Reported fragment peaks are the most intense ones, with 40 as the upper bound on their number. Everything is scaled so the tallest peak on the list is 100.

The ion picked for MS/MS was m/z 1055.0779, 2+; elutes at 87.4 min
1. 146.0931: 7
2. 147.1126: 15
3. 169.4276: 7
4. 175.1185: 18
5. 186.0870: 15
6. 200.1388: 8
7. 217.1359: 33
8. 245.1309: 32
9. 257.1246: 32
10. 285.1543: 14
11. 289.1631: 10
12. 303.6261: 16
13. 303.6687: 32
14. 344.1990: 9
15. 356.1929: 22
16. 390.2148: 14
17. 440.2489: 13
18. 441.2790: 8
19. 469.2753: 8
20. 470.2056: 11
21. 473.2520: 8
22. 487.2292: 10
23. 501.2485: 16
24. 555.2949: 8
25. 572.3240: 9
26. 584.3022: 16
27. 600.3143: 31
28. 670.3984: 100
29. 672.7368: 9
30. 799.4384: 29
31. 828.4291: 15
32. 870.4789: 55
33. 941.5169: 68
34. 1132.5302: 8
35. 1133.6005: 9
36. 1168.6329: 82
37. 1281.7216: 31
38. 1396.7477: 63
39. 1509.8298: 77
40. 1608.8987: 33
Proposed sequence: MIAGQVLDINLAAEPK[+57.0215]VNR
Chance of being right: 0.70
Precursor neutral mass: 2108.141 Da
Fragment annotation:
670.3984 y5
1168.6329 b11
1509.8298 y13
941.5169 b9
1396.7477 y12
870.4789 y7
217.1359 a2
1608.8987 y14
245.1309 b2
257.1246 internal AGQ
1281.7216 y11
600.3143 b6
799.4384 y6
356.1929 internal AGQV
175.1185 y1
501.2485 b5
828.4291 b8
186.0870 internal GQ
285.1543 internal GQV
289.1631 y2
572.3240 a6
473.2520 a5

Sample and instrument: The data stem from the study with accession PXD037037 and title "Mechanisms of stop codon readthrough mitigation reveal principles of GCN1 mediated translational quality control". Species listed for the study: Caenorhabditis elegans and Homo sapiens. The peptides result from digestion with trypsin. Fragmentation was carried out by HCD, with Q Exactive HF as the instrument.